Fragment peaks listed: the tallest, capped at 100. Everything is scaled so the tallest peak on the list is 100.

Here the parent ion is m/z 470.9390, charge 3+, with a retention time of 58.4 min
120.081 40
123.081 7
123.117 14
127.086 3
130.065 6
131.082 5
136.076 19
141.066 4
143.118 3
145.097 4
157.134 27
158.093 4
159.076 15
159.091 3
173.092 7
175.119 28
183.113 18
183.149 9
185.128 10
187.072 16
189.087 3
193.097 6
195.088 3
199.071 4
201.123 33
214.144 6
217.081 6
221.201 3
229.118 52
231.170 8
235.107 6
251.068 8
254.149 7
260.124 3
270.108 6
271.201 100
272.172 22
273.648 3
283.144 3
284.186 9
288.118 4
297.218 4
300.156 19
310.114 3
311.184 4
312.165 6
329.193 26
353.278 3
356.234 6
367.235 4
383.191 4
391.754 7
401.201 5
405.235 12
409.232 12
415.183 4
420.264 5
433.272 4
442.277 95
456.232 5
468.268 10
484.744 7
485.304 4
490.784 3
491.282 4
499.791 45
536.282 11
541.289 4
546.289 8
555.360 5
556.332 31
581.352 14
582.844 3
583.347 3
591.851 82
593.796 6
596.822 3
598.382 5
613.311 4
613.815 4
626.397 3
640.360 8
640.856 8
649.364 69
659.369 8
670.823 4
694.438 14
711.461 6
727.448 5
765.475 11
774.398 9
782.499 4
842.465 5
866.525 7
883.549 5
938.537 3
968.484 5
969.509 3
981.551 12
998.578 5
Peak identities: 175.119 [y1], 329.193 [y3], 598.382 [y5], 711.461 [y6], 356.234 [y6^2+], 782.499 [y7], 391.754 [y7^2+], 883.549 [y8], 442.277 [y8^2+], 998.578 [y9], 499.791 [y9^2+], 556.332 [y10^2+], 591.851 [y11^2+], 649.364 [y12^2+], 229.118 [b2], 300.156 [b3], 158.093 [y1-17], 311.184 [y3-18], 312.165 [y3-17], 468.268 [y4-17], 581.352 [y5-17], 694.438 [y6-17], 765.475 [y7-17], 866.525 [y8-17], 433.272 [y8-18^2+], 981.551 [y9-17], 490.784 [y9-18^2+], 491.282 [y9-17^2+], 582.844 [y11-18^2+], 640.360 [y12-18^2+], 640.856 [y12-17^2+], 201.123 [a2], 145.097 [internal-TA-28], 157.134 [internal-AL-28], 159.076 [internal-DA-28], 173.092 [internal-TA], 185.128 [internal-AL], 187.072 [internal-DA], 189.087 [internal-DT-28], 199.071 [internal-DT-18], 217.081 [internal-DT], 270.108 [internal-DTA-18], 288.118 [internal-DTA], 401.201 [internal-ALDT], 415.183 [internal-DALD], 583.347 [y11-18^2+ isotope]
Peptide call: IDALDTALIRPGR
Chance of being right: 99%
Next best: none in contention
PTMs: none
Protein: 26S proteasome subunit ATPase 4 (PTSG_09444, F2UMM8)
Organism: Salpingoeca rosetta
Precursor neutral mass: 1409.795 Da
Order taken from the database: I9-R10, P11-G12

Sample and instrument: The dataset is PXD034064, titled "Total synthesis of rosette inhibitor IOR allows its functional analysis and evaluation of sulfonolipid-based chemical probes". Cleavage enzyme: trypsin.